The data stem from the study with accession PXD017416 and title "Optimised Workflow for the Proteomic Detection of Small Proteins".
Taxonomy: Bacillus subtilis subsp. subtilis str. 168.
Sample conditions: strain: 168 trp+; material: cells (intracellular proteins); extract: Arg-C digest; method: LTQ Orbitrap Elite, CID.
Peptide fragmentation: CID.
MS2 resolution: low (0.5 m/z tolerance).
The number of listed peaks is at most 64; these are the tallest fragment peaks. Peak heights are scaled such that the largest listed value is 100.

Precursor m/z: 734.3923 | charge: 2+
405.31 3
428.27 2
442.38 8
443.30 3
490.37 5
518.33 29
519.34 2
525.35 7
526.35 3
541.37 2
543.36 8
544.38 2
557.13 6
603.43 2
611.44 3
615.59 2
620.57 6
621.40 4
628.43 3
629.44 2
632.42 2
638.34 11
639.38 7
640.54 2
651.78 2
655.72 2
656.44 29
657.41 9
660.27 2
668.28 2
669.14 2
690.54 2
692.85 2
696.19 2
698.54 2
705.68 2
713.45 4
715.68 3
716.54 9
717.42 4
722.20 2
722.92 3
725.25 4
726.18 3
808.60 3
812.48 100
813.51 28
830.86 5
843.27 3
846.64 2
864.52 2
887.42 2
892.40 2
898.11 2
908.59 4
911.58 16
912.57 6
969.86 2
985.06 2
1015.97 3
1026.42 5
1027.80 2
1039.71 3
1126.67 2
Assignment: IDLSQVPTGDPLGR (0.99)
Molecular formula: C63H106N18O22; Precursor error: -1.9 ppm; Cleavages seen: 4 of 13; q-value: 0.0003; Order not fixed by the main ion series: I1-L3, Q5-V6, P7-D10, P11-R14
Fragment ions:
442.38,y4
812.48,y8
1039.71,y10
1126.67,y11
656.44,b6
638.34,b6-H2O
628.43,a6
911.58,y9 or b9
443.30,y4 isotope
657.41,b6 isotope
813.51,y8 isotope